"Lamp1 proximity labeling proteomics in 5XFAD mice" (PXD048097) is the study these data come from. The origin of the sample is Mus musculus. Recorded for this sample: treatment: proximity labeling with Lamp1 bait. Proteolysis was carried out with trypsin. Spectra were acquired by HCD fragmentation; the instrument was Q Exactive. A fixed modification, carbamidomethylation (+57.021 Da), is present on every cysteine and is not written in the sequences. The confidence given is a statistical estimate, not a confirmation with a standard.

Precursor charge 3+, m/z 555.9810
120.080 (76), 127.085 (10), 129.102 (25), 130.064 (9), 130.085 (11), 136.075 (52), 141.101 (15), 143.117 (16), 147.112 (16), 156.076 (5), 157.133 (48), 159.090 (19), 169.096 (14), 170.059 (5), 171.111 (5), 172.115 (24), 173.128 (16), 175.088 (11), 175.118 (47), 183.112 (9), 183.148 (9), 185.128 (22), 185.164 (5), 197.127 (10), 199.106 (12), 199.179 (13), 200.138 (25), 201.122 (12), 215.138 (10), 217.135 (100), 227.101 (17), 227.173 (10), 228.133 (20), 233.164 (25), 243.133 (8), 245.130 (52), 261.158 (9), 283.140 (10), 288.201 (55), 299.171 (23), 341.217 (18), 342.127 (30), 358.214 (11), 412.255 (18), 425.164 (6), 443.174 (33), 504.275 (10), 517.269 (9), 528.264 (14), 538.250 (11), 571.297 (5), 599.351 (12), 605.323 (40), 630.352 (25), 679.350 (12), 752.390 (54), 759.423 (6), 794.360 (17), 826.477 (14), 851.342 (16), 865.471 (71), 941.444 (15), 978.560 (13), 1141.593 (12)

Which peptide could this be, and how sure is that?
AINLLPANTQINDIR, probability 99%

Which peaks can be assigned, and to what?
175.118 is y1; 288.201 is y2; 517.269 is y4; 630.352 is y5; 1141.593 is y10; 571.297 is y10^2+; 185.128 is b2; 299.171 is b3; 412.255 is b4; 157.133 is a2

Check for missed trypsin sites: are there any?
Count: 0.

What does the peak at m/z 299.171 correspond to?
You are looking at b3 at m/z 299.171, which corresponds to the first 3 residues (AIN), charge 1+.

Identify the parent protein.
Vam6/Vps39-like protein (Vps39, Q8R5L3), residues 787 to 801 (not unique: other genes encoding it, 1).